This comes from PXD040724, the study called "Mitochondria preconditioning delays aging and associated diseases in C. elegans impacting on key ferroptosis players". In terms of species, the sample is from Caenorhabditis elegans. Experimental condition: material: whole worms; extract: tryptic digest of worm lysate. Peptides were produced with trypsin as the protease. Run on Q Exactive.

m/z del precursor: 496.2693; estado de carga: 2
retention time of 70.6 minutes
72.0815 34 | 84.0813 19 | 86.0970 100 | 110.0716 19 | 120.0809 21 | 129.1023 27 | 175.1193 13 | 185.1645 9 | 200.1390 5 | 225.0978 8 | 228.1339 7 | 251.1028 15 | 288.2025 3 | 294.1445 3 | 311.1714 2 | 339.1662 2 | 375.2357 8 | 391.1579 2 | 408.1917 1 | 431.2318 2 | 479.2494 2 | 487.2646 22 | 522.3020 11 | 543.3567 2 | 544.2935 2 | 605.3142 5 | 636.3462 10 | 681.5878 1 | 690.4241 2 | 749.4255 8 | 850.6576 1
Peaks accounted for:
175.1193: y1
288.2025: y2
375.2357: y3
522.3020: y4
636.3462: y5
749.4255: y6
225.0978: b2-H2O
339.1662: b3-NH3
487.2646: p-H2O 2+
200.1390: NL-CO internal
228.1339: NL internal
86.0970: immonium L/I
120.0809: immonium F
Assignment: QNLNFSIR
Conf.: 99%
PTMs: none | Chemical formula: C43H70N14O13 | Theoretical neutral mass: 990.5247 Da | Mass error: -0.6 ppm | Explained intensity: 60% | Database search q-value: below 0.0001 | Measured neutral mass: 990.524 Da